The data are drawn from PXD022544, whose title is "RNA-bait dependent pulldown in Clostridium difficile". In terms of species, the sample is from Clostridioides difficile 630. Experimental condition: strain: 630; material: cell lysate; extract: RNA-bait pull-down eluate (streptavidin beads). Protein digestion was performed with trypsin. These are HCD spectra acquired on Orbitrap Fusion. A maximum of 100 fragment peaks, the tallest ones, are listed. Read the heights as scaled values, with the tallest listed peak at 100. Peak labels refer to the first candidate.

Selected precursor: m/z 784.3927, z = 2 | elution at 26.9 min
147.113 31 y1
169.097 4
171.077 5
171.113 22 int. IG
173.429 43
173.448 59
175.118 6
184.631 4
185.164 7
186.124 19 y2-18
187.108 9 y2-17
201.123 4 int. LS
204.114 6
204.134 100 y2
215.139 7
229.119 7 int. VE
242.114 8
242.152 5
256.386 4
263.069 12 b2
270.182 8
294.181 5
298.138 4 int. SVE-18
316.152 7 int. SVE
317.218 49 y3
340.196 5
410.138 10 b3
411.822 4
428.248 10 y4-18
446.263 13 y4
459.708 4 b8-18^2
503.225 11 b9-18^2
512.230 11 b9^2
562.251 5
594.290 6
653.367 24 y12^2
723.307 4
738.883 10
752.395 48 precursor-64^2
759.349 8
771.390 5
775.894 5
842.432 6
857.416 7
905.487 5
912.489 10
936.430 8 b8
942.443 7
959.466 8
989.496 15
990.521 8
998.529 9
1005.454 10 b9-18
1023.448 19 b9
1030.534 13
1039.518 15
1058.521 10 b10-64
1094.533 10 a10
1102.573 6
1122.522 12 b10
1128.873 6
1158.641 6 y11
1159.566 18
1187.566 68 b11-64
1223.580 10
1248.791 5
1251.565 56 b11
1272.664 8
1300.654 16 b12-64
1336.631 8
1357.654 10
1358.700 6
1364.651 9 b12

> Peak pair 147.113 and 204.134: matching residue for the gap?
The spacing of 57.021 matches glycine (G), whose residue mass is 57.021.

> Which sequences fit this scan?
M[Oxidation]DFAGRELSVEIGK (almost certain, 99%)

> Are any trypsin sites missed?
Missed after R6; count 1.

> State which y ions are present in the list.
y1, y2, y3, y4, y11 and y12.

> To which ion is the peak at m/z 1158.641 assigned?
For m/z 1158.641, the assignment is y11: the last 11 residues (AGRELSVEIGK), charge 1+.